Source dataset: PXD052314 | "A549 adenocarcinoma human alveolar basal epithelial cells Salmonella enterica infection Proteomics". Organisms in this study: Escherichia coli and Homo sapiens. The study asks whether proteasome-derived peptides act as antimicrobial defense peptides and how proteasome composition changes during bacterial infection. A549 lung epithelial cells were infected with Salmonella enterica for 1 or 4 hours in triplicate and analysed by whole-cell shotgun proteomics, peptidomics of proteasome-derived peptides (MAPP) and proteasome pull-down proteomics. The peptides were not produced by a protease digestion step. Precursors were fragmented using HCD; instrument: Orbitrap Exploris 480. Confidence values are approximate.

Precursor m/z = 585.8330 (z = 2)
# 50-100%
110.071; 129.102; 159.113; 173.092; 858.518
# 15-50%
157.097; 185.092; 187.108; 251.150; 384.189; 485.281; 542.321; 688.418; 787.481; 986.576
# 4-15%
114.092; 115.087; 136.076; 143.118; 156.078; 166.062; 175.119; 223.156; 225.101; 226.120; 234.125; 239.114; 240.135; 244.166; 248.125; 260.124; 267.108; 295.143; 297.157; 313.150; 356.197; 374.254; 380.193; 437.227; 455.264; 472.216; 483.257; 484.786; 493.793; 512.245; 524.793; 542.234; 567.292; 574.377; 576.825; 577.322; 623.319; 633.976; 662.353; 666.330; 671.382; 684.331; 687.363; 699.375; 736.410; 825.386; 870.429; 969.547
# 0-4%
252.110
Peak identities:
- 175.119: y1 +R
- 374.254: y3 +AK
- 688.418: y6 +NSI
- 787.481: y7 +V
- 858.518: y8 +A
- 986.576: y9 +Q
- 493.793: y9++
- 542.321: y10++ +P
- 185.092: b2 +SP
- 313.150: b3 +Q
- 384.189: b4 +A
- 483.257: b5 +V
- 684.331: b7 +NS
- 671.382: y6-NH3
- 969.547: y9-NH3
- 484.786: y9-H2O++
- 485.281: y9-NH3++
- 295.143: b3-H2O
- 666.330: b7-H2O
- 157.097: a2
- 356.197: a4
- 455.264: a5
- 576.825: prec-H2O++
- 577.322: prec-NH3++
- 226.120: int PQ
- 297.157: int PQA
Call: SPQAVNSIAKR [0.99]
Molecular formula: C49H87N17O16; Calculated mass: 1169.6517 Da; Error: -0.2 ppm; Share of listed intensity explained: 42%; Bond coverage: 8 of 10